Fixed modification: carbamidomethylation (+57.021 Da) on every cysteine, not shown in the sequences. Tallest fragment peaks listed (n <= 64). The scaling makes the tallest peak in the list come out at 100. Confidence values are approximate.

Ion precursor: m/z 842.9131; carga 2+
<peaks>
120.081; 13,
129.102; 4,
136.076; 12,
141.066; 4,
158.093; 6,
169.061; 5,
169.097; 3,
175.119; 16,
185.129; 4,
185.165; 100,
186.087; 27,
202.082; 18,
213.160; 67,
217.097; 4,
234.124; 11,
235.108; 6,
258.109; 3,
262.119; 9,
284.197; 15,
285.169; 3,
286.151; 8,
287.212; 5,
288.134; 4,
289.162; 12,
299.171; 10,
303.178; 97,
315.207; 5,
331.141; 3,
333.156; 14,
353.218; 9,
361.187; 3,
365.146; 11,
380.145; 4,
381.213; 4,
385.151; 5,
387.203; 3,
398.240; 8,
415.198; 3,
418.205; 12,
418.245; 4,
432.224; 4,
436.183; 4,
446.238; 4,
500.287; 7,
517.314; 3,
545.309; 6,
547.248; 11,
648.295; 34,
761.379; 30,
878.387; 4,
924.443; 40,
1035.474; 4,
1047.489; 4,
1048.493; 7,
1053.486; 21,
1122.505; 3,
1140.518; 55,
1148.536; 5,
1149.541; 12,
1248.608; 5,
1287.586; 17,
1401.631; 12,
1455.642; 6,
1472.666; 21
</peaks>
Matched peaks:
175.119	y1 +R
303.178	y2 +Q
418.205	y3 +D
547.248	y4 +E
648.295	y5 +T
1053.486	y8 +EYL
1140.518	y9 +S
1287.586	y10 +F
1401.631	y11 +N
1472.666	y12 +A
213.160	b2 +VI
284.197	b3 +A
398.240	b4 +N
545.309	b5 +F
761.379	b7 +SE
924.443	b8 +Y
158.093	y1-NH3
285.169	y2-H2O
286.151	y2-NH3
1035.474	y8-H2O
1122.505	y9-H2O
1455.642	y12-NH3
381.213	b4-NH3
185.165	a2
517.314	a5
185.129	int IA
186.087	int AN
217.097	int FS-H2O
234.124	int NF-CO
235.108	int FS
262.119	int NF
299.171	int IAN
333.156	int ANF
380.145	int SEY
446.238	int IANF
120.081	Imm-F
136.076	Imm-Y
ID: VIANFSEYLTEDQR
Certainty: 99%
Close rivals: none
Error: +0.7 ppm
Cleavages seen: 12 of 13
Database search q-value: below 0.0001
Species: Aliivibrio salmonicida
Neutral mass: 1683.812 Da

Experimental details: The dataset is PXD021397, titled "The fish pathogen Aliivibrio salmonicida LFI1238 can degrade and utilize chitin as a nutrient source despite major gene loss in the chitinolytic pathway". Species sampled: Aliivibrio salmonicida LFI1238. Conditions of this sample: strain: LFI1238; medium: minimal medium with 1% beta-chitin as sole carbon source; time: mid-exponential phase. Protein digestion was performed with trypsin. Peptides were fragmented with HCD and the spectra were recorded on Q Exactive.